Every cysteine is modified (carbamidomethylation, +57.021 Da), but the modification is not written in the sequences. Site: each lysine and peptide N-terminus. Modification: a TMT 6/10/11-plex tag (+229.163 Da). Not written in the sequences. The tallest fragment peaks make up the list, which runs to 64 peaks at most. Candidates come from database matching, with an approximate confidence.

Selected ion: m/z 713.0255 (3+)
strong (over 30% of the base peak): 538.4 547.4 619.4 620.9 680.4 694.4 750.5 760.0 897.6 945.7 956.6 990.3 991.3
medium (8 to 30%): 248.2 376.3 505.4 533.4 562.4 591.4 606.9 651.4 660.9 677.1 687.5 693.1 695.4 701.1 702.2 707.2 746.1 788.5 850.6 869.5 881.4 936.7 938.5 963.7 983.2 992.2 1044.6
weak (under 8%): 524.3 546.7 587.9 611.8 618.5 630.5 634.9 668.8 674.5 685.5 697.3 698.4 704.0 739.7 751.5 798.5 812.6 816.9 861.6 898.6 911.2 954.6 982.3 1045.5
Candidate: SGNYFASHFFMGGEK
Posterior probability: 99%
Theoretical neutral mass: 2136.0504 Da
Explained intensity: 60%
Bonds covered: 12 of 14
Assignments:
mz,ion
376.3,y1
505.4,y2
562.4,y3
619.4,y4
750.5,y5
897.6,y6
1044.6,y7
591.4,y8++
634.9,y9++
911.2,y14++
651.4,b4
798.5,b5
869.5,b6
956.6,b7
547.4,b8++
620.9,b9++
694.4,b10++
760.0,b11++
788.5,b12++
881.4,b14++
938.5,b7-H2O
538.4,b8-H2O++
685.5,b10-H2O++
707.2,parent-H2O+++
751.5,y5 M+1
898.6,y6 M+1
1045.5,y7 M+1

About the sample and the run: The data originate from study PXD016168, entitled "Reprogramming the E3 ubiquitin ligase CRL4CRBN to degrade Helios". The sample was obtained from Homo sapiens. The sample: run type: fraction series; strain: Jurkat; material: cells; health: T-cell acute lymphoblastic leukemia cell line; time: 4 hours; tmt channels: vehicle (DMSO) x3, ALV1 1 µM, ALV2 1 µM; fraction: 12. The protein sample was treated with trypsin for digestion. Instrument used: Orbitrap Fusion Lumos. Fragmentation used: CID. Fragment m/z values are accurate only to about 0.5.